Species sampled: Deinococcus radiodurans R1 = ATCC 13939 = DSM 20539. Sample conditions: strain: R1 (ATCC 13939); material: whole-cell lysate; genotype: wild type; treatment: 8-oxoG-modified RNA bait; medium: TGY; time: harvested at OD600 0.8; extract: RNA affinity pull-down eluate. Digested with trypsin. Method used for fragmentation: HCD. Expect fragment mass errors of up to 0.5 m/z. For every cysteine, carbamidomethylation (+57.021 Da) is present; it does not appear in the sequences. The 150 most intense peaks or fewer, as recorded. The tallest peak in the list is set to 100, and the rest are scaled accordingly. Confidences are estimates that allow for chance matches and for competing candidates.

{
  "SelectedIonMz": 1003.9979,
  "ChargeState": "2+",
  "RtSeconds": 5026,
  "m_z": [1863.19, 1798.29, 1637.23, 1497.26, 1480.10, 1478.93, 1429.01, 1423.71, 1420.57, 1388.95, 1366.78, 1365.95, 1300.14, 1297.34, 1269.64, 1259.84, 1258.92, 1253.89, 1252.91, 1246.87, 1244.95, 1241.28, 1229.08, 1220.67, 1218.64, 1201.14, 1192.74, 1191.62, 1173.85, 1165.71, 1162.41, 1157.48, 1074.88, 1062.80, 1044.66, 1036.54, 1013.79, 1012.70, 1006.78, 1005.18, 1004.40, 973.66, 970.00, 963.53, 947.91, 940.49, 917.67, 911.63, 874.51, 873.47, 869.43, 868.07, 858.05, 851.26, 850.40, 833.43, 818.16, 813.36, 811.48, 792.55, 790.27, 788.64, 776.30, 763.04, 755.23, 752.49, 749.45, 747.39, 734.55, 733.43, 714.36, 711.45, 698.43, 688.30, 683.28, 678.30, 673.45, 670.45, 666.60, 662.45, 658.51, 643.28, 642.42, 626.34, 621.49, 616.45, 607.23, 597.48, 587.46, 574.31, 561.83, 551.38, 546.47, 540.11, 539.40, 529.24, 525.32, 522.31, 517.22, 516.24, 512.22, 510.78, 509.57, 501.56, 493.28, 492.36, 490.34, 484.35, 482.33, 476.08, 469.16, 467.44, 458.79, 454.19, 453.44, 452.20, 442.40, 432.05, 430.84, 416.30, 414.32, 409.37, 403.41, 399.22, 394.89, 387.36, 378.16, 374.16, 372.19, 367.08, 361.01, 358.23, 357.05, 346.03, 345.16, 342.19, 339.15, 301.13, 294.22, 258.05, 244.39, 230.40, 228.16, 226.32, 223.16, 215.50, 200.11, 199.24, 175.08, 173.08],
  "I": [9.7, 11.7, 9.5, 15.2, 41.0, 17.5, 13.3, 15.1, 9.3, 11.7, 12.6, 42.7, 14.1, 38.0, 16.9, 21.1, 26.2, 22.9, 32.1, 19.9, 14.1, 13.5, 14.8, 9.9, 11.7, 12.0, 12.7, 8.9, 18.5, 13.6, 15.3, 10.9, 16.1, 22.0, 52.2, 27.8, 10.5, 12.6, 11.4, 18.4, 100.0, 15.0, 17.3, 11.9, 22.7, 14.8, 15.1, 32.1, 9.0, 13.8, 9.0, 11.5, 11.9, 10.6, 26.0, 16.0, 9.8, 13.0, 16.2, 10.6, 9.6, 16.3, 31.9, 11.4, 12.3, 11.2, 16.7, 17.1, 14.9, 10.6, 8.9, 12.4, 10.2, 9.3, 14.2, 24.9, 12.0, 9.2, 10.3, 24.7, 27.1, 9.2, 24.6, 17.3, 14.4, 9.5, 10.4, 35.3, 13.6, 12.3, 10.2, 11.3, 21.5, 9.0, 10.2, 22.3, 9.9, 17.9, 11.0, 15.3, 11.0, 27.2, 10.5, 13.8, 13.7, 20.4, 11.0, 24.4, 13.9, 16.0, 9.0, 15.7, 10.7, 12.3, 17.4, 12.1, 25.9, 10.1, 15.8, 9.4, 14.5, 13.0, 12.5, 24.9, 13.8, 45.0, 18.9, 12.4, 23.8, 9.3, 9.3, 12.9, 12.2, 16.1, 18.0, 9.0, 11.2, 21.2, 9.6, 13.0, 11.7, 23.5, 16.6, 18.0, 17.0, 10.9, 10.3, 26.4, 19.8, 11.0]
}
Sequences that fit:
#1 IPCSALLSSDITASVNCAK | firm, 99%
Modifications: only the fixed ones; Molecular formula: C83H143N23O30S2; Monoisotopic mass: 2005.9813 Da; Mass error: -0.0 ppm; Intensity explained: 20%; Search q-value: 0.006; From protein: Lysozyme C (LYZ, P00698); Protein positions: 96-114; Protein's organism: Gallus gallus; Precursor neutral mass: 2005.981 Da; Order not shown by the fragments: P2-A5, S14-V15, C17-K19
Identified fragments:
- 378.16: y3
- 492.36: y4
- 529.24: b5
- 540.11: y10^2+
- 642.42: b6
- 643.28: b6 isotope
- 678.30: y6
- 749.45: y7
- 850.40: y8
- 851.26: y8 isotope
- 911.63: b9-H2O
- 947.91: y18^2+
- 963.53: y9
- 1044.66: b10
- 1165.71: y11
- 1252.91: y12
- 1253.89: y12 isotope
- 1258.92: b12
- 1259.84: b12 isotope
- 1365.95: y13
- 1366.78: y13 isotope
- 1478.93: y14